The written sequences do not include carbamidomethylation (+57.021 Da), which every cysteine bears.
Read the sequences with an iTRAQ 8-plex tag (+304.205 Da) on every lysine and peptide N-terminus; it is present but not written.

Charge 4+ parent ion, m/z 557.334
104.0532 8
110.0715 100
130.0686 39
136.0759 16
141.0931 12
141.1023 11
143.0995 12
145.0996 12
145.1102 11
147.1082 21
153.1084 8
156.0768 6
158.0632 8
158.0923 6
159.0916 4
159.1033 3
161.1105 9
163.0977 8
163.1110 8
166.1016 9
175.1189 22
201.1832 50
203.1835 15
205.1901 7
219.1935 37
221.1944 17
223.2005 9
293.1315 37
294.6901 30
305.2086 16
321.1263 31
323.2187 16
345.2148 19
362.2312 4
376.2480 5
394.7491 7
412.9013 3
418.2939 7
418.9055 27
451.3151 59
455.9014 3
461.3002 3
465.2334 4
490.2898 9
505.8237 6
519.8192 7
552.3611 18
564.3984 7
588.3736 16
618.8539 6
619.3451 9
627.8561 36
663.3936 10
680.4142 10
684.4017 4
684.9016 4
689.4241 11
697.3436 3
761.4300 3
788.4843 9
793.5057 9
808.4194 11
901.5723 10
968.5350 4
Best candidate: RLDVLHTDIATVHK, probability 98%
Modified residues: only the fixed ones
Monoisotopic mass: 2225.3106 Da
Matched intensity: 39%
Cleavages seen: 8 of 13
Protein: Uncharacterized protein (PCOR1329_LOCUS9937, A0ABN9QFL9)
Position in protein: 81-94
Neutral mass: 2225.307 Da
Order not shown by the fragments: R1-D3, T7-D8, A10-V12
Ion assignments: 451.3151 is y1, 588.3736 is y2, 294.6901 is y2^2, 689.4241 is b3, 345.2148 is b3^2, 788.4843 is b4, 394.7491 is b4^2, 901.5723 is b5, 519.8192 is b6^2, 627.8561 is b8^2, 418.9055 is b8^3, 684.4017 is b9^2, 618.8539 is b8-H2O^2, 619.3451 is b8-NH3^2, 761.4300 is b11-H2O^2, 110.0715 is imm(H), 305.2086 is whole tag, 684.9016 is b9^2 isotope

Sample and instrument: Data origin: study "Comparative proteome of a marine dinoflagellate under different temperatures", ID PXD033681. In terms of species, the sample is from Prorocentrum donghaiense. The proteins had been digested by trypsin. Precursors were fragmented using HCD; instrument: Q Exactive.